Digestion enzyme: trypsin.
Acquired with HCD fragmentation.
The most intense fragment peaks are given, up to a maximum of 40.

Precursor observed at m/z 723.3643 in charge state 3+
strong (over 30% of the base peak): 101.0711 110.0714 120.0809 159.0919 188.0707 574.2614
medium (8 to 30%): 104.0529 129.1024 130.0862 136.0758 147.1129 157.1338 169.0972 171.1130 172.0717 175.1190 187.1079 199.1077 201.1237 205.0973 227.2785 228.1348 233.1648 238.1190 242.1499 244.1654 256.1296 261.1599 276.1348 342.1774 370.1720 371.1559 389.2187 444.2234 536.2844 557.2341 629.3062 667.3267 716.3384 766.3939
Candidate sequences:
  FLQFMVSPAFQNAIPTGNW | 90%
Modified residues: none
Chemical formula: C103H146N24O26S
Calculated mass: 2167.0561 Da
Precursor error: +6.9 ppm
Bond coverage: 7 of 18
Measured neutral mass: 2167.071 Da
Residues whose order the peaks leave open: F1-L2, S7-I14, P15-N18
Peak assignments: 120.0809 imm. F, 574.2614 y5, 159.0919 imm. W, 101.0711 imm. Q, 370.1720 internal PTGN, 233.1648 a2, 205.0973 y1, 389.2187 b3, 629.3062 internal PAFQNA, 276.1348 internal QF, 256.1296 internal SPA, 557.2341 y5-NH3, 199.1077 internal PT, 104.0529 imm. M, 261.1599 b2, 766.3939 b6, 171.1130 internal PT-CO, 242.1499 internal LQ, 536.2844 b4, 172.0717 internal GN, 187.1079 internal VS, 169.0972 internal PA, 444.2234 internal PAFQ, 667.3267 b5, 238.1190 internal SPA-H2O